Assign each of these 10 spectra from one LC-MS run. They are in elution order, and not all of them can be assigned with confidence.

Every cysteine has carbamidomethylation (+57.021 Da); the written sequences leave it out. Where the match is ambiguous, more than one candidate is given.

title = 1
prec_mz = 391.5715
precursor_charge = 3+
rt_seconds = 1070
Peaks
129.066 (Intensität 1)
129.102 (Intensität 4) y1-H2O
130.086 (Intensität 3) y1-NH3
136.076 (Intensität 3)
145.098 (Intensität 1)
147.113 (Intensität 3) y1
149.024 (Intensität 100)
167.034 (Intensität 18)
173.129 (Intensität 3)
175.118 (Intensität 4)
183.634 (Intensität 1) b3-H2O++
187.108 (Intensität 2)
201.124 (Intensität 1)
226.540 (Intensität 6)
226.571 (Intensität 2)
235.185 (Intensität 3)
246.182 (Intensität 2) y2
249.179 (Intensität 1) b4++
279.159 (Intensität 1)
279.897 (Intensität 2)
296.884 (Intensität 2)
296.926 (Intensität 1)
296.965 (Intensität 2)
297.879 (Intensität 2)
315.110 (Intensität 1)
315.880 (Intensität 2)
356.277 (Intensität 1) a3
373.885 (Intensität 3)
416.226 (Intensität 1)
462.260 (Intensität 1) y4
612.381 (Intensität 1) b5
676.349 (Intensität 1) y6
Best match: RKVIDVSEVK
How sure: 90%
Also possible: none
Chemical formula: C51H93N15O16; Cleavages seen: 5 of 9; Protein: RNA helicase (FOMPIDRAFT_1029640, S8E9E5); Neutral mass: 1171.693 Da

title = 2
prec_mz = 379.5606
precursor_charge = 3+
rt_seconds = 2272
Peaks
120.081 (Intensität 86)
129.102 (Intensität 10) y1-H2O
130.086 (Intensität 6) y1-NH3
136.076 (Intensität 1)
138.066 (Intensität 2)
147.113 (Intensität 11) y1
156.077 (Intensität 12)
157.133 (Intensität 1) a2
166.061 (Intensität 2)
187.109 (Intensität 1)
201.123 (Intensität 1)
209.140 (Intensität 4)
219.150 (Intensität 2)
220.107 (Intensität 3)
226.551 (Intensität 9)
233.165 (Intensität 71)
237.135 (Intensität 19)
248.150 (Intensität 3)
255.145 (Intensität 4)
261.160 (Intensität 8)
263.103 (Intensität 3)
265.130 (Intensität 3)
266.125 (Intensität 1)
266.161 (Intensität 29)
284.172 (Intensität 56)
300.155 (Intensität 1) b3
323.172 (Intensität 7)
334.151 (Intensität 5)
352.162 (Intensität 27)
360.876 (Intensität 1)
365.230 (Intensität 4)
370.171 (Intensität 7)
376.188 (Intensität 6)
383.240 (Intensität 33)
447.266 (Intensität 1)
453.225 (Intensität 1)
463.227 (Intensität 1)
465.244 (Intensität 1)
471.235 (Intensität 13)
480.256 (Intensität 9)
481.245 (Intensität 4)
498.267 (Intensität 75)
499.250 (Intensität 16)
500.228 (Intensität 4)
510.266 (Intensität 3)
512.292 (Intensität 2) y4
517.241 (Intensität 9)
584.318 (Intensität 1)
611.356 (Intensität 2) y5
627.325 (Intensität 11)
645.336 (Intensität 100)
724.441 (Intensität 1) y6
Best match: IADLIVVHEK
How sure: 85%
Also possible: none
Chemical formula: C52H89N13O15; Cleavages seen: 5 of 9; Protein: NAD-binding protein (FOMPIDRAFT_46859, S8DXV1); Neutral mass: 1135.660 Da

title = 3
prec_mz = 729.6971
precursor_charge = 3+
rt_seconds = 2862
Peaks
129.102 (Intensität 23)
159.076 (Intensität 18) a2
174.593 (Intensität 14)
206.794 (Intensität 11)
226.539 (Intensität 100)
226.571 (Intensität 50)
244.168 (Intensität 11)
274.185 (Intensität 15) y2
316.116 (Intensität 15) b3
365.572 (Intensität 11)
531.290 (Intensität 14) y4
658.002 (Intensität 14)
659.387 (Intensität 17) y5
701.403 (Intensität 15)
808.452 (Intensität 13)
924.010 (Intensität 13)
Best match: DAEEQKEIEVDLEKQEVR
How sure: 60%
Also possible: none
Neutral mass: 2186.069 Da

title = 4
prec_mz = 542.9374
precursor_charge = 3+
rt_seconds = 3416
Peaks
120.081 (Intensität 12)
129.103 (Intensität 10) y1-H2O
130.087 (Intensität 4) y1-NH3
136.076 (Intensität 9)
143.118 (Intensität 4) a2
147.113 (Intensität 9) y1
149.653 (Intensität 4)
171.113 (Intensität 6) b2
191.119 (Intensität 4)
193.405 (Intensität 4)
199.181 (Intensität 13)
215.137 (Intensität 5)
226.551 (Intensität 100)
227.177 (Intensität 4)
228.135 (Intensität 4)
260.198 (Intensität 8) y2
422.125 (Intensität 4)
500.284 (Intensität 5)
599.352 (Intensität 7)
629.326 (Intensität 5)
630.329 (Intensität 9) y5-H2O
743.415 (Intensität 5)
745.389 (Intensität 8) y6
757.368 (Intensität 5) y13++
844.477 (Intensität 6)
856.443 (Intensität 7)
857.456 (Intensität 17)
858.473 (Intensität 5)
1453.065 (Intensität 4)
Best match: LGDM[Oxidation]VNVHPCLDIK
How sure: 90%
Also possible: none
Chemical formula: C69H115N19O22S2; Cleavages seen: 5 of 13; Protein: AAA ATPase (FOMPIDRAFT_1023434, S8FSC3); Neutral mass: 1625.790 Da

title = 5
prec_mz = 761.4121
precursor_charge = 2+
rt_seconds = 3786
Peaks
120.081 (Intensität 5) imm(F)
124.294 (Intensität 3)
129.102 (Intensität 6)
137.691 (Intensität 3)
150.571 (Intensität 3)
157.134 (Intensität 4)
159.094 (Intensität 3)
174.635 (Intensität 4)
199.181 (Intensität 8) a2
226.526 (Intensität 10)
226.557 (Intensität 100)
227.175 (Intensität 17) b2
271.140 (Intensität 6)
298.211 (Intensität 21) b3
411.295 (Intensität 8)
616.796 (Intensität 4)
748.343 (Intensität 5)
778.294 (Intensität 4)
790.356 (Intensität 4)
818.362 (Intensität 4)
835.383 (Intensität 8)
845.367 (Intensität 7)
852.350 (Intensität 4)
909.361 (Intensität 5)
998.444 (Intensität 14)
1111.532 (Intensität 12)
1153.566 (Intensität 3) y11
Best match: ILAAGPKANGFYGSR
How sure: 60%
Also possible: none
Neutral mass: 1520.810 Da

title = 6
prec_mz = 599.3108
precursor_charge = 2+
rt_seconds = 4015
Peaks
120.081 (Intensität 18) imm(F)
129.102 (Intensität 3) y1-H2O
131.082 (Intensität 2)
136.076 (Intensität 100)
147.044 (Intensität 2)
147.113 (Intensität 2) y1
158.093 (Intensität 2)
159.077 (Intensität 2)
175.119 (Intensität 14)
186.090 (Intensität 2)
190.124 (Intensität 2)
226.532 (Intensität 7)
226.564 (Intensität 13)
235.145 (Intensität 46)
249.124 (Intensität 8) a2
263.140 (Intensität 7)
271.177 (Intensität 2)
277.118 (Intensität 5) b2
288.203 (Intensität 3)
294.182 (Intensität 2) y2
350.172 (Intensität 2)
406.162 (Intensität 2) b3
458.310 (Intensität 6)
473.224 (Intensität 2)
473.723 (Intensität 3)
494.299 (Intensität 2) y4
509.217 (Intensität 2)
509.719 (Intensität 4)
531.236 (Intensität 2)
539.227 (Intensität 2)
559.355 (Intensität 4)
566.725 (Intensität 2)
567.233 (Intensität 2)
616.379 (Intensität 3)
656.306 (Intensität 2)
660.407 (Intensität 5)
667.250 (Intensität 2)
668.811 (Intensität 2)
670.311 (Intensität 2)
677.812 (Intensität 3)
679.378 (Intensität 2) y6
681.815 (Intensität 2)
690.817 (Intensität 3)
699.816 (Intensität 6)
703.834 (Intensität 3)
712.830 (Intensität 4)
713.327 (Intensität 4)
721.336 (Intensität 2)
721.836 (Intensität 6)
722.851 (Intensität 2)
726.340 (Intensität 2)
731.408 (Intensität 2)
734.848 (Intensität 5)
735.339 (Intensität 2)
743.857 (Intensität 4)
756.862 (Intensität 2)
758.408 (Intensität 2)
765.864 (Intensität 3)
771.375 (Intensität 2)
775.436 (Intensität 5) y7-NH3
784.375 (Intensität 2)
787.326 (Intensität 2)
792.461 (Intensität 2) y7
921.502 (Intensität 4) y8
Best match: FEEINASLFK
How sure: 90%
Also possible: none
Chemical formula: C56H84N12O17; Cleavages seen: 6 of 9; Protein: non-chaperonin molecular chaperone ATPase (FOMPIDRAFT_1021055, S8ENZ4); Neutral mass: 1196.607 Da

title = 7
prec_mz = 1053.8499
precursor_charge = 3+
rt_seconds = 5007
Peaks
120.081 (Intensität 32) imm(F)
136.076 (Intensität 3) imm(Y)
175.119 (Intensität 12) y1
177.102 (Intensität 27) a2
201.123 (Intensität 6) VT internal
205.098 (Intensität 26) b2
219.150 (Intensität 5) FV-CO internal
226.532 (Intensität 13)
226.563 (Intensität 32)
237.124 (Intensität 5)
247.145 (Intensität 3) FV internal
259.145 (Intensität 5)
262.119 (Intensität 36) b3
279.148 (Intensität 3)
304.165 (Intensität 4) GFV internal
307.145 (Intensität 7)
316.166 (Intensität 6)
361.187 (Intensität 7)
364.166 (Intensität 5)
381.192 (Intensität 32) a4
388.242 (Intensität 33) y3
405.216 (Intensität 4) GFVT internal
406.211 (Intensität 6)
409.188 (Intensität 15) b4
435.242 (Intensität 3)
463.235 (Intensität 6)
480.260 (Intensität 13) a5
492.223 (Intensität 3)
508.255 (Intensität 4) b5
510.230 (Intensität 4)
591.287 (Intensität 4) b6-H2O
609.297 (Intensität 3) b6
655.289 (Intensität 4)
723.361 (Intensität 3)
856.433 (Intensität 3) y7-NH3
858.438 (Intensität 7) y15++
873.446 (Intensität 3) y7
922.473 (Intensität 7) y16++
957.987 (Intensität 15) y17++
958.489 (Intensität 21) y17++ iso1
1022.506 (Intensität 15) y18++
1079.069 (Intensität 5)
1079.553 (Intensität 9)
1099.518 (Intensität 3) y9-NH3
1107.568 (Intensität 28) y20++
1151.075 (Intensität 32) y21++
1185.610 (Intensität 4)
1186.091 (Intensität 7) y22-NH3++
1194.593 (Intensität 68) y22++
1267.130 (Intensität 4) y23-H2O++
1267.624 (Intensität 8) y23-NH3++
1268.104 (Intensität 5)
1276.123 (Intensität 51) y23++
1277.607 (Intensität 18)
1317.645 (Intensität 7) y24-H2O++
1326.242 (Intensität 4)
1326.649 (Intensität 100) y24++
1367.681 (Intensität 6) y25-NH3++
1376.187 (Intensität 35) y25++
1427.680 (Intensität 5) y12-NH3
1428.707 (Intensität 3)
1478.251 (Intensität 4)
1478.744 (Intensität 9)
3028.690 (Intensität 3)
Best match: GFGFVTYSSGLEAQSAITNLNEQELDGRR
How sure: 99%
Also possible: none
Chemical formula: C136H211N39O48; Cleavages seen: 15 of 28; Protein: RRM domain-containing protein (FOMPIDRAFT_1022753, S8FWH4); Neutral mass: 3158.528 Da

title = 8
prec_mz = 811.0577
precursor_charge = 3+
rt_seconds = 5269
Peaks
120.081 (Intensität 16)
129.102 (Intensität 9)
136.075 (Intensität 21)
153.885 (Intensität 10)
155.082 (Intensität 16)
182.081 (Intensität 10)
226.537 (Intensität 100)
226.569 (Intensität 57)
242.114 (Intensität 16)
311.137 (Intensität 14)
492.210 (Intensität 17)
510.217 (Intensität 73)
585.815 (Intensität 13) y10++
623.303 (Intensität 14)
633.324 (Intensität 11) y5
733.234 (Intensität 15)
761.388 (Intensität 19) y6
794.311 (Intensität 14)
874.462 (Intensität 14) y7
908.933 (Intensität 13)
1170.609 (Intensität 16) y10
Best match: MNGTDAIGWIDSPAQLQETVER
How sure: 60%
Also possible: none
Neutral mass: 2430.151 Da

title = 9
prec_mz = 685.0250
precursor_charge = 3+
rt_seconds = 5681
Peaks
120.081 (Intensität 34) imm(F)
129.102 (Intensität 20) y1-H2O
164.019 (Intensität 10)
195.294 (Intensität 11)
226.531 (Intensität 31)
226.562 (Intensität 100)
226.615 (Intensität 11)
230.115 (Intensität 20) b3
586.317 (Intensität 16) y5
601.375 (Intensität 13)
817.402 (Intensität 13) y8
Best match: SAALYALGTFLGASGSPDLNK
How sure: 60%
Also possible: none
Neutral mass: 2052.053 Da

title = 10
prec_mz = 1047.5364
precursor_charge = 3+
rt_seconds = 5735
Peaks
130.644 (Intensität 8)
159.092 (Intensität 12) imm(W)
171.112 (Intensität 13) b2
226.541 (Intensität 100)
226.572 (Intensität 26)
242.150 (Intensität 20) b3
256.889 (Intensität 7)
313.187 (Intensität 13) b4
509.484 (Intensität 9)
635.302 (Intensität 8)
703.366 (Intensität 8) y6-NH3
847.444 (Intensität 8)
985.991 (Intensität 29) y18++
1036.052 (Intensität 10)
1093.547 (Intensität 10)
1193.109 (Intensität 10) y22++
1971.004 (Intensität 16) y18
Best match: AVAAWSGLSLDVPSGFVFGETNKSPEYLAK
How sure: 60%
Also possible: none
Neutral mass: 3139.587 Da

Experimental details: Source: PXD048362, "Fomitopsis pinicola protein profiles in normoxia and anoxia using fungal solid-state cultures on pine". The sample was sourced from Fomitopsis pinicola. The protease used was trypsin. Source instrument: Orbitrap Exploris 480.